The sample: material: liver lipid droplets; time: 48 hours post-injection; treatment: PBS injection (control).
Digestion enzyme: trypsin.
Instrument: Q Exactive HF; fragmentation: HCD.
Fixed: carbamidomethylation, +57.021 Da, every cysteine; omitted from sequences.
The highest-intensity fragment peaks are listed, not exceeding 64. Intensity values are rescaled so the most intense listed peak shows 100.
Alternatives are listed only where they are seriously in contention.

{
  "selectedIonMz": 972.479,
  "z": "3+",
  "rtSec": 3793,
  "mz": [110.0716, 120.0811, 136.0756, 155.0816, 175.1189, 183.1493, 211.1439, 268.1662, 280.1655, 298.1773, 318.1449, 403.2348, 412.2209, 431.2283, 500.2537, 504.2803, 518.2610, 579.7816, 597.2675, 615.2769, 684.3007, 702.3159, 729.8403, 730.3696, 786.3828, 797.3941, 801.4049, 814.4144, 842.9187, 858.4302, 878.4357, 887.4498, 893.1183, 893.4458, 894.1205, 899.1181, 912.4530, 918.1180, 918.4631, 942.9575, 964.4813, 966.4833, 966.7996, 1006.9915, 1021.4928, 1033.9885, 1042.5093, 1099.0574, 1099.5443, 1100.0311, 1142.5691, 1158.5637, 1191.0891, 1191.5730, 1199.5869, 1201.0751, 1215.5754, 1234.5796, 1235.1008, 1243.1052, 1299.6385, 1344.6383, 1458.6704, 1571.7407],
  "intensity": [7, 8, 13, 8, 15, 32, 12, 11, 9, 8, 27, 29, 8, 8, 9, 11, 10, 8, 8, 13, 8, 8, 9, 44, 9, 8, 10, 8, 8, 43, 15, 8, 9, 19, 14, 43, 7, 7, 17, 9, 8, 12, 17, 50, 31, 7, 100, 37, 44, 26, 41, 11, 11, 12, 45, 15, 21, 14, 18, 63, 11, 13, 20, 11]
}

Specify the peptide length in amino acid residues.
It contains 28 residues.

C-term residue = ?
It is arginine (R).

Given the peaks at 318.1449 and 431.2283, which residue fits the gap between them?
With a residue mass of 113.0841, leucine or isoleucine (L/I) matches the gap of 113.0834.

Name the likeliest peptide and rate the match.
YGPLSNSIAAGEALLNEGHYGAPEVTER (confidence 0.99)

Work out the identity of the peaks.
110.0716,imm H
136.0756,imm Y
155.0816,internal GP
175.1189,y1+
183.1493,internal PL-CO
211.1439,internal PL
268.1662,internal GPL
280.1655,internal PLS-H2O
298.1773,internal PLS
318.1449,b3+
403.2348,a4+
412.2209,internal PLSN
431.2283,b4+
500.2537,b5-H2O+
504.2803,y4+
518.2610,b5+
579.7816,y10++
615.2769,b6-NH3+
702.3159,b7-NH3+
729.8403,y13++
730.3696,y6+
786.3828,y14++
801.4049,y7+
814.4144,b8-H2O+
842.9187,y15++
858.4302,y8+
878.4357,y16++
899.1181,y26+++
918.1180,y27+++
942.9575,y17++
966.4833,prec-H2O+++
966.7996,prec-NH3+++
1006.9915,y19++
1021.4928,y9+
1033.9885,y20-NH3++
1042.5093,y20++
1099.0574,y21++
1142.5691,y22++
1158.5637,y10+
1191.0891,y23-NH3++
1199.5869,y23++
1215.5754,y11+
1234.5796,y24-NH3++
1243.1052,y24++
1299.6385,y25++
1344.6383,y12+
1458.6704,y13+
1571.7407,y14+